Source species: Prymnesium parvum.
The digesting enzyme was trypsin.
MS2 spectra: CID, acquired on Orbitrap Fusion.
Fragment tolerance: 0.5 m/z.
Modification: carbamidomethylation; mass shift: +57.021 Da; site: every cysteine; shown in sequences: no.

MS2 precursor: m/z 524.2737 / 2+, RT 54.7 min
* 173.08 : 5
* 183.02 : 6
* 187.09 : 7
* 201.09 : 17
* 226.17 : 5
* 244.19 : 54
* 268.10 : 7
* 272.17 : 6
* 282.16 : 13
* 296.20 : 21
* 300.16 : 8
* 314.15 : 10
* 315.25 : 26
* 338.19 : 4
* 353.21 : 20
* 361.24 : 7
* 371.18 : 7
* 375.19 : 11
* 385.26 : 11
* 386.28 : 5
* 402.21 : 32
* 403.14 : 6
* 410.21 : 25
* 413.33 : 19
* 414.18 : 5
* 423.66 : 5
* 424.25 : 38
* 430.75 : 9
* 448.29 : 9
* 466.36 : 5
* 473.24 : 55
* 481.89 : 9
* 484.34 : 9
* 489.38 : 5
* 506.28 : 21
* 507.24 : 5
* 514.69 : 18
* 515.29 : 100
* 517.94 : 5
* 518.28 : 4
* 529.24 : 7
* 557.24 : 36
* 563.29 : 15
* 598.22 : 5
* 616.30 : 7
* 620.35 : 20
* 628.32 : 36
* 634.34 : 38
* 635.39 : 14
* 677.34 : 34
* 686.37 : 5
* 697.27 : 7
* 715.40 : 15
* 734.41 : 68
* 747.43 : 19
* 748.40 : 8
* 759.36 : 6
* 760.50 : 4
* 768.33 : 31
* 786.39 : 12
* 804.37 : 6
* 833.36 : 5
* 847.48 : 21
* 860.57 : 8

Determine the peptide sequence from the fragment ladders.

The 2+ precursor ion, m/z 524.2737, has neutral mass 1046.533 Da.

y fragments, read from the C-terminus, starting with one water and one proton (19.018):
y2 244.19: +225.17 = a gap that may be K/Q + P (this step gives no order)
y3 315.25: +71.06 = A
y4 402.21: +86.96 = S
y5 473.24: +71.03 = A
y6 620.35: +147.11 = F
y7 677.34: +56.99 = G
y8 734.41: +57.07 = G
y9 847.48: +113.07 = L/I
MH+ minus the last y ion: 200.06 = a gap that may be A + E, or L/I + S, or T + V (this step gives no order)

Reading the b ions from the N-terminus, with a proton (1.007) as the start:
b2 201.09: +200.08 = a gap that may be A + E, or L/I + S, or T + V (this step gives no order)
b3 314.15: +113.06 = L/I
b4 371.18: +57.03 = G
b ion 804.37: +433.19 = an unread stretch
MH+ - H2O - last b ion: 225.16 = a gap that may be K/Q + P (this step gives no order)

These singly charged ions give only part of the sequence: {200.08}LGGFASA{225.17}. Mass does not tell L from I, so L stands for either.

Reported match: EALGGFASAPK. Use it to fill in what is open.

EA weighs 200.080, for the gap of 200.08.
PK weighs 225.148, for the gap of 225.17.
Calculated mass 1046.540 Da; observed 1046.533 Da.

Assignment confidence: 99%
Peak identities: [(515.29, "precursor-H2O++"), (734.41, "y8+"), (473.24, "y5+"), (244.19, "y2+"), (424.25, "y9++"), (557.24, "b6-H2O+"), (628.32, "b7-H2O+"), (677.34, "y7+"), (402.21, "y4+"), (315.25, "y3+"), (410.21, "b5-H2O+"), (847.48, "y9+"), (296.20, "b3-H2O+"), (353.21, "b4-H2O+"), (620.35, "y6+"), (201.09, "b2+"), (715.40, "b8-H2O+"), (786.39, "b9-H2O+"), (385.26, "y4-NH3+"), (314.15, "b3+"), (371.18, "b4+"), (804.37, "b9+"), (403.14, "y4+ M+1"), (183.02, "b2-H2O+"), (173.08, "a2+"), (226.17, "y2-H2O+")]